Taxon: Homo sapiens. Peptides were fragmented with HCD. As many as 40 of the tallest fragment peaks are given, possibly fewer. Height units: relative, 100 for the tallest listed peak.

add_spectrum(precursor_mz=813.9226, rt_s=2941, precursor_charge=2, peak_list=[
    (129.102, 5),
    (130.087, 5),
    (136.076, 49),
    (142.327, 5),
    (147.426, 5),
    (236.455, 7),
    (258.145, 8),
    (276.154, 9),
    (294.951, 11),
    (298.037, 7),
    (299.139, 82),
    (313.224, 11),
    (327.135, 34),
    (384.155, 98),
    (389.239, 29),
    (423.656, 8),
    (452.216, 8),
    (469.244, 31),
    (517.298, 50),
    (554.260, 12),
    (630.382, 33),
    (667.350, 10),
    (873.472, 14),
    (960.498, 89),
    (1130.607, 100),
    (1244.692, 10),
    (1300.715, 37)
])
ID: YYGLGLSNEIGAIEK - firm, 99%
Elemental formula: C74H115N17O24
Calculated mass: 1625.8301 Da
Matched intensity: 87%
Protein's organism: Homo sapiens
Stretches of unproven order: N8-E9, G11-A12, E14-K15
Annotated peaks:
y(2): 276.154
y(3): 389.239
y(5): 517.298
y(6): 630.382
y(8): 873.472
y(9): 960.498
y(11): 1130.607
y(13): 1300.715
b(2): 327.135
b(3): 384.155
b(5): 554.260
b(6): 667.350
y(1)-H2O: 129.102
y(1)-NH3: 130.087
y(2)-H2O: 258.145
a(2): 299.139
imm. Y: 136.076